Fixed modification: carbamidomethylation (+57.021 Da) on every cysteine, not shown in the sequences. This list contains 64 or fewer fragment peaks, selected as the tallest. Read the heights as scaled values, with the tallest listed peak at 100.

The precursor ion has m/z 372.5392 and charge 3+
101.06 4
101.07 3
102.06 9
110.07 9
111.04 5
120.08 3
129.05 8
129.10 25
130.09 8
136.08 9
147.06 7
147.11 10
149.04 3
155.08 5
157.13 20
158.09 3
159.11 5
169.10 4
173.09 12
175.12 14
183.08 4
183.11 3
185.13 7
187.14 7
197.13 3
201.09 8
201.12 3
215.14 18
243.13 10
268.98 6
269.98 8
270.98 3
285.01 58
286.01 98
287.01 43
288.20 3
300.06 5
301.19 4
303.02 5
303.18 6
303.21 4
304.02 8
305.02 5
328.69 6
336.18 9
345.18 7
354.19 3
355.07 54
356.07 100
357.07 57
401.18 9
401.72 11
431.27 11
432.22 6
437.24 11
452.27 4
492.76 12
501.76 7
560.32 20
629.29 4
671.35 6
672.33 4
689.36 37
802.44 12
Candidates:
1) IEALEEQRK [99%]
PTMs: none; Mass error: -2.2 ppm
Ions assigned: 101.07: immonium Q; 102.06: immonium E; 129.10: y1-H2O; 130.09: y1-NH3; 147.11: y1; 215.14: a2; 243.13: b2; 303.21: y2; 336.18: y5-H2O++; 345.18: y5++; 401.72: y6++; 431.27: y3; 437.24: y7++; 492.76: y8-H2O++; 501.76: y8++; 560.32: y4; 671.35: y5-H2O; 672.33: y5-NH3; 689.36: y5; 802.44: y6

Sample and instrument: The peptides come from proteins digested with trypsin.